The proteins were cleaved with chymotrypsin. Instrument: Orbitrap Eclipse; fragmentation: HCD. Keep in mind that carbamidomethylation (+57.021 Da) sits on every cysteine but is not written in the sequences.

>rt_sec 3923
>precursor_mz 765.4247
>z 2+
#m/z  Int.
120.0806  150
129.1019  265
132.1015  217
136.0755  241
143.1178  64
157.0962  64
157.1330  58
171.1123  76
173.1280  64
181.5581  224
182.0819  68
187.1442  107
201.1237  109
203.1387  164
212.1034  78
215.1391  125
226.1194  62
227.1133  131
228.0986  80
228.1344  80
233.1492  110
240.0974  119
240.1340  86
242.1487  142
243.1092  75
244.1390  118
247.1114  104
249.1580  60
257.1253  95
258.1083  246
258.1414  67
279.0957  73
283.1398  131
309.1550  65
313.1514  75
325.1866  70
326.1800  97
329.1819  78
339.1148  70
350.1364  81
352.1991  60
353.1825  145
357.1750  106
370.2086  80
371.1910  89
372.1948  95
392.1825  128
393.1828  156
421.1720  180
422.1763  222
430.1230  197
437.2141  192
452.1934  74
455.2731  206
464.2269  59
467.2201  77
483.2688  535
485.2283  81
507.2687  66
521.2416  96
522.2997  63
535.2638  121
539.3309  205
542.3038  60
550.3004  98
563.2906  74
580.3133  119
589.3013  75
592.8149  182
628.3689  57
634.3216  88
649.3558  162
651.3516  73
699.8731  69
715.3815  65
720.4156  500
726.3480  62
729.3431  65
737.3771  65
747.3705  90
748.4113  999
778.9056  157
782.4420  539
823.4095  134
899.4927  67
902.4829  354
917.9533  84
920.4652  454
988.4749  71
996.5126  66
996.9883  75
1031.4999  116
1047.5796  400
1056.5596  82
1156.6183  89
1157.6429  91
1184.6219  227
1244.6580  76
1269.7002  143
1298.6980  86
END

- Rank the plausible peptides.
  SRPAAPPAPGPGQLTL (confidence 0.99)

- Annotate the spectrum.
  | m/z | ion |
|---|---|
| 132.1015 | y1 |
| 233.1492 | y2 |
| 628.3689 | y6 |
| 782.4420 | y8 |
| 1047.5796 | y11 |
| 244.1390 | b2 |
| 483.2688 | b5 |
| 580.3133 | b6 |
| 748.4113 | b8 |
| 902.4829 | b10 |
| 1056.5596 | b12 |
| 1184.6219 | b13 |
| 592.8149 | b13++ |
| 649.3558 | b14++ |
| 699.8731 | b15++ |
| 215.1391 | y2-H2O |
| 1269.7002 | y14-NH3 |
| 227.1133 | b2-NH3 |
| 563.2906 | b6-NH3 |
| 455.2731 | a5 |
| 720.4156 | a8 |
| 1156.6183 | a13 |
| 212.1034 | int(GPG) |
| 226.1194 | int(APG) |
| 240.1340 | int(PAA) |
| 283.1398 | int(PGQ) |
| 309.1550 | int(PGPG) |
| 437.2141 | int(PGPGQ) |
| 550.3004 | int(PGPGQL) |

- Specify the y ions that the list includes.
  y1, y2, y6, y8 and y11.

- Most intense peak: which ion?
  The peak at m/z 748.4113 comes from b8, that is, the first 8 residues (SRPAAPPA), charge 1+.

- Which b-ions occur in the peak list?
  b2, b5, b6, b8, b10, b12, b13, b14 and b15.

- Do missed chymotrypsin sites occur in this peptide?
  Number missed: 1, directly after L14.